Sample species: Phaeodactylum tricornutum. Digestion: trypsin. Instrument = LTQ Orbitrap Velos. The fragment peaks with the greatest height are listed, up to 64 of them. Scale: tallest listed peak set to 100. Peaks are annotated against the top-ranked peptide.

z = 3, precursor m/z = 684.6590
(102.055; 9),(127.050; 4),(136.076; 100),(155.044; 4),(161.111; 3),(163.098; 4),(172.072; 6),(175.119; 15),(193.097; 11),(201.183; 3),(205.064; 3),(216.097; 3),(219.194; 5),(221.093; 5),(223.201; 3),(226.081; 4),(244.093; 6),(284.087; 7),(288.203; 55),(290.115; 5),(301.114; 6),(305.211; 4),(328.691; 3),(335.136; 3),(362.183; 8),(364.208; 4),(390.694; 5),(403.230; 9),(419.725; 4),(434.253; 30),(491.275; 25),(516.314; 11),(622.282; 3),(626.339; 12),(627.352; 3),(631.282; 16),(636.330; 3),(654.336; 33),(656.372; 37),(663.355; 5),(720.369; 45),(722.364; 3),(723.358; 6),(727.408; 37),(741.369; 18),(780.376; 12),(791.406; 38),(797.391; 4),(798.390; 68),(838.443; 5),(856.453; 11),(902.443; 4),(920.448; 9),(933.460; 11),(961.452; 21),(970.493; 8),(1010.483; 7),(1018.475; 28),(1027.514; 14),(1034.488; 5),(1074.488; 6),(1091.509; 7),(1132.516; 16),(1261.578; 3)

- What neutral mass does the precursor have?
  Take the m/z, subtract 1.00728, multiply what remains by 3, and you get 2050.955 Da.

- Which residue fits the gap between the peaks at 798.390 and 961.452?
  Spacing 163.062 -> tyrosine (Y), residue mass 163.063.

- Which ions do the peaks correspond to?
  175.119: y1 +R, 288.203: y2 +L, 403.230: y3 +D, 516.314: y4 +L, 663.355: y5 +M(ox), 720.369: y6 +G, 791.406: y7 +A, 920.448: y8 +E, 1034.488: y9 +N, 1091.509: y10 +G, 434.253: b1 +(itraq8)-E, 491.275: b2 +G, 654.336: b3 +Y, 741.369: b4 +S, 798.390: b5 +G, 961.452: b6 +Y, 1018.475: b7 +G, 1132.516: b8 +N, 656.372: y6-CH4SO, 727.408: y7-CH4SO, 856.453: y8-CH4SO, 902.443: y8-H2O, 970.493: y9-CH4SO, 1027.514: y10-CH4SO, 1074.488: y10-NH3, 636.330: b3-H2O, 723.358: b4-H2O, 780.376: b5-H2O, 626.339: a3, 933.460: a6, 172.072: int GN, 193.097: int GY-CO, 205.064: int GM(ox), 216.097: int NE-CO, 221.093: int GY, 226.081: int NE-H2O, 244.093: int NE, 301.114: int GNE, 335.136: int YGN, 102.055: imm E, 136.076: imm Y, 305.211: intact tag

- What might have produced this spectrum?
  (itraq8)-EGYSGYGNEAGM(ox)LDLR - 0.99

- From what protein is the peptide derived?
  LL-diaminopimelate aminotransferase (PTTT1_LOCUS19974, A0A8J9T4L1), residues 104 to 119.